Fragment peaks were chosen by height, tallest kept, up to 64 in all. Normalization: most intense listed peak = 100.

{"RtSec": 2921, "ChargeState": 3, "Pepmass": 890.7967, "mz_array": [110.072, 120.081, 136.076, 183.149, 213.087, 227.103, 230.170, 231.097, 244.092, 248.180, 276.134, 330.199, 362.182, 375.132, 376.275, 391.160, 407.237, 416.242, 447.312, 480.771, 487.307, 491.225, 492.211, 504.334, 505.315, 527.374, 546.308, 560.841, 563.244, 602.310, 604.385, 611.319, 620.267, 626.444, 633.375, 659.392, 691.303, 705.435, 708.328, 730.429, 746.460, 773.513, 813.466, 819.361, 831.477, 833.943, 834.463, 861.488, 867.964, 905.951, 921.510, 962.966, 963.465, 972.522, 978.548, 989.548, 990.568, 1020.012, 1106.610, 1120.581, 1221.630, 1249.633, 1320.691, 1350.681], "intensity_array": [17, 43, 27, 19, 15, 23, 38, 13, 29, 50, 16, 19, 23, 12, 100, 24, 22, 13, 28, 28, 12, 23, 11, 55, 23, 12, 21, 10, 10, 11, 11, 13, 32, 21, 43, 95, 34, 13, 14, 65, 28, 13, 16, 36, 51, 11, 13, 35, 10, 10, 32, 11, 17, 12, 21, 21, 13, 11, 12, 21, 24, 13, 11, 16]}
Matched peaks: y1 = 376.275; b5 = 659.392; b6 = 730.429; y2 = 504.334; b7 = 831.477; y3 = 633.375; imm. F = 120.081; whole tag = 230.170; y5 = 861.488; int QD = 244.092; y4 = 746.460; b10 = 1221.630; int FQD = 391.160; b8 = 978.548; y6 = 989.548; y7 = 1120.581; b4 = 546.308; b7-H2O = 813.466; y9 = 1350.681; int FQ = 276.134; int TE-H2O = 213.087; int TE = 231.097; y8 = 1249.633; int MQD = 375.132; y6-NH3 = 972.522; y2-NH3 = 487.307; b9 = 1106.610; b11 = 1320.691; int TFQD = 492.211
Proposed peptide: [+229.1629]-TSGAIATFQDVTEMQDLEQK[+229.1629]
Confidence in the match: 99%
Close rivals: none
Modifications: a TMT 6/10/11-plex tag on the N-terminus and a TMT 6/10/11-plex tag on K20; Molecular formula: C109[13C]8H190N26[15N]2O40S; Calculated monoisotopic mass: 2669.3624 Da; Explained intensity: 56%; Bonds covered: 16 of 19; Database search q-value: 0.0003; Order not shown by the fragments: T1-A4

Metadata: The sample under study is from Oceanidesulfovibrio marinus. Sample details: run type: fraction series; strain: CS1; material: cells. Digested with trypsin. MS2 spectra: HCD, acquired on Q Exactive Plus.